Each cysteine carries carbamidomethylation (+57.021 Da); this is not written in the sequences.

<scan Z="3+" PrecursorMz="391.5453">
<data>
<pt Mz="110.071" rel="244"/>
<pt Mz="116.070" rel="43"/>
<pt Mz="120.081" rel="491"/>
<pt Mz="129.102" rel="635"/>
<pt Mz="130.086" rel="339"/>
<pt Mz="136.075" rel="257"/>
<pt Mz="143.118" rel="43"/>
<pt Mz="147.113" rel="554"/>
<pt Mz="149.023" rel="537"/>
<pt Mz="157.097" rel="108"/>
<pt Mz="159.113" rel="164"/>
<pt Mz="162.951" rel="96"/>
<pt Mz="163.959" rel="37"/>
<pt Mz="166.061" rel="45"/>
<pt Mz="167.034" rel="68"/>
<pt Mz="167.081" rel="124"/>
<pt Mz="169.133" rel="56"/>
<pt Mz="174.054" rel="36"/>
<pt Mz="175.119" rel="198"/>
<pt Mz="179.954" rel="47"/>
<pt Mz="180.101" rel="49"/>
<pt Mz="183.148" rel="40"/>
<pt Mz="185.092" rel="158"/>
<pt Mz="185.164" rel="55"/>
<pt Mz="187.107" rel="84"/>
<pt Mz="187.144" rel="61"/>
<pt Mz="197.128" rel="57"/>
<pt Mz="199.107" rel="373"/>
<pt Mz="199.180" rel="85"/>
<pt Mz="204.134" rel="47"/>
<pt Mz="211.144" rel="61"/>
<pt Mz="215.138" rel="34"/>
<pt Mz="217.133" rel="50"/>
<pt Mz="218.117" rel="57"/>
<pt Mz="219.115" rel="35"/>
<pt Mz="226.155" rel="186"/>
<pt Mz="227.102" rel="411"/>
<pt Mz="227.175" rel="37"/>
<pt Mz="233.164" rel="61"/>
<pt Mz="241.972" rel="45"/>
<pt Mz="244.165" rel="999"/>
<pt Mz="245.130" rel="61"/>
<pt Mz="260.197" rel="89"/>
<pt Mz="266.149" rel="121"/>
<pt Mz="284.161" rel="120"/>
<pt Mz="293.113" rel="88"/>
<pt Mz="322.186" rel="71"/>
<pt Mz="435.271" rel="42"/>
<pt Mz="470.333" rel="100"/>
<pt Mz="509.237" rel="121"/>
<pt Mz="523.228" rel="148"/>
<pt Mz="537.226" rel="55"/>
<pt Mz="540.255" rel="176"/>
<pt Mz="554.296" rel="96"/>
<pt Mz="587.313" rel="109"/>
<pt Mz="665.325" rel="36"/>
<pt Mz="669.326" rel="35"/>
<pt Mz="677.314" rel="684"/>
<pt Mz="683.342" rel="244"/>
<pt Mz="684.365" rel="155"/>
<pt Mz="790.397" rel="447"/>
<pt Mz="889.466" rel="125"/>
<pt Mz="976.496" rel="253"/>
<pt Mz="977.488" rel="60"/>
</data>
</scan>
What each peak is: {"175.119": "y1 +R", "322.186": "y2 +F", "540.255": "y3 +W(+31.99)", "677.314": "y4 +H", "790.397": "y5 +I", "889.466": "y6 +V", "976.496": "y7 +S", "197.128": "b2 +VP", "284.161": "b3 +S", "523.228": "y3-NH3", "266.149": "b3-H2O", "169.133": "a2", "110.071": "immonium H", "120.081": "immonium F"}
Peptide: VPSVIHW(+31.99)FR
Probability: 90%
Theoretical neutral mass: 1171.6138 Da
Error: +0.2 ppm
Intensity explained: 30%
Bond coverage: 7 of 8
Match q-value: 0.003
Stretches of unproven order: V1-P2

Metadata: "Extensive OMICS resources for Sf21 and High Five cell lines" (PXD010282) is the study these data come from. Species in the dataset: Spodoptera frugiperda and Trichoplusia ni. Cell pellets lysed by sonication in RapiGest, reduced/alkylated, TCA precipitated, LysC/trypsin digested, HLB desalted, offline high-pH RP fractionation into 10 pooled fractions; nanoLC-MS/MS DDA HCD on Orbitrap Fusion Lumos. Sample details: strain: Sf21; material: cells; extract: tryptic peptides, high pH reversed-phase prefractionated; method: MaxQuant Andromeda peak list, HCD FTMS. Enzymatic digestion was performed using trypsin. The peak lists were processed by MaxQuant, which moves fragments of known charge to their 1+ m/z.